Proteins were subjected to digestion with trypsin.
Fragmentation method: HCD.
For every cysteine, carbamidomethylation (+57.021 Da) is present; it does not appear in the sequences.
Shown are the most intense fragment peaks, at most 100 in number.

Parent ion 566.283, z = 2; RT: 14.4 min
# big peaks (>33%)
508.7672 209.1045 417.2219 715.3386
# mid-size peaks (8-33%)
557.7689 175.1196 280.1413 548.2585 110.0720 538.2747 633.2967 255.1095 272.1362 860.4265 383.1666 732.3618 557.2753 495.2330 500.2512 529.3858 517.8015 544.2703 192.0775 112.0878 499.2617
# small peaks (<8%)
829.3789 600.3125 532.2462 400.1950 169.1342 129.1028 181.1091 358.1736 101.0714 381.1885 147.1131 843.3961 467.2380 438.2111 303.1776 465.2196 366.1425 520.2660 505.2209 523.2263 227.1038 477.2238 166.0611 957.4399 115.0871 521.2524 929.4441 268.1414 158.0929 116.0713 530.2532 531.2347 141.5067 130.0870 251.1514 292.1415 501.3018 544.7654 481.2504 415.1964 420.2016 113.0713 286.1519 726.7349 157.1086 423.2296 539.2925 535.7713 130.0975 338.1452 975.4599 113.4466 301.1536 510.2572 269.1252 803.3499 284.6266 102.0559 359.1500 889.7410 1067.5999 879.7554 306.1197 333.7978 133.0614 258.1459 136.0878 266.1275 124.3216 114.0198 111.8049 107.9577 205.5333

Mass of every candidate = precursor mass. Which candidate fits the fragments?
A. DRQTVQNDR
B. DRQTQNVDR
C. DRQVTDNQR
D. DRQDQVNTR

Final answer: C, DRQVTDNQR.

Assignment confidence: secure, 99%
Interpreted peaks:
* 101.07 = Q immonium
* 112.09 = R-NH3 immonium
* 157.11 = y_1-H2O
* 158.09 = y_1-NH3
* 175.12 = y_1
* 255.11 = b_2-NH3
* 272.14 = b_2
* 286.15 = y_2-NH3
* 303.18 = y_2
* 358.17 = b_6^2
* 383.17 = b_3-NH3
* 400.20 = b_3
* 415.20 = b_7^2
* 417.22 = y_3
* 481.25 = b_4-H2O
* 499.26 = b_4
* 500.25 = y_8-NH3^2
* 508.77 = y_8^2
* 532.25 = y_4
* 557.28 = precursor-H2O^2
* 557.77 = precursor-NH3^2
* 600.31 = b_5
* 633.30 = y_5
* 715.34 = b_6
* 732.36 = y_6
* 829.38 = b_7
* 843.40 = y_7-NH3
* 860.43 = y_7
* 929.44 = a_8
* 957.44 = b_8